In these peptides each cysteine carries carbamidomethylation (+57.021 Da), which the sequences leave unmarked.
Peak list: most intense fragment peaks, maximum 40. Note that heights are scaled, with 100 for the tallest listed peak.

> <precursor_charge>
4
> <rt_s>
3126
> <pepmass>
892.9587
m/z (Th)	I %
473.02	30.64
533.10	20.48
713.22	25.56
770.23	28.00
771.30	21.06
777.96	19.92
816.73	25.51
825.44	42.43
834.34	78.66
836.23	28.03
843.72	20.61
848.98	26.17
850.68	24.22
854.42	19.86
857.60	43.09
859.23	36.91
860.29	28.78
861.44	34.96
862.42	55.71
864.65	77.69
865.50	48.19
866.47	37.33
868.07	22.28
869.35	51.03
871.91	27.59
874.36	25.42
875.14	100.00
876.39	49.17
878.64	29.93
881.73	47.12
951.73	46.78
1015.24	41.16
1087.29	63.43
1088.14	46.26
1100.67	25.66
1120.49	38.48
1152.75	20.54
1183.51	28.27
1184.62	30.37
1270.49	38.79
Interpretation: LPVNSGVEVEREDNEPPPLQVSPTSKPTVPNDK
Reliability: 90%
Formula: C154H250N42O55; Theoretical neutral mass: 3567.8057 Da; Precursor error: +0.0 ppm; Intensity explained: 35%; Bond coverage: 12 of 32; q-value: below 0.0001; Precursor neutral mass: 3567.806 Da
Peak assignments: 473.02 (y4) | 713.22 (b13²⁺) | 770.23 (y7) | 834.34 (b15²⁺) | 848.98 (y23³⁺) | 854.42 (y16²⁺) | 874.36 (b16-NH3²⁺ or b16-H2O²⁺) | 951.73 (y18²⁺) | 1087.29 (y30³⁺) | 1100.67 (b20²⁺) | 1120.49 (y31³⁺) | 1152.75 (y32³⁺) | 1183.51 (y11) | 1184.62 (b22-H2O²⁺) | 1270.49 (y12)

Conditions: The peptides result from digestion with trypsin. Fragmentation technique: CID. Fragment masses are of low resolution, good to about 0.5 m/z.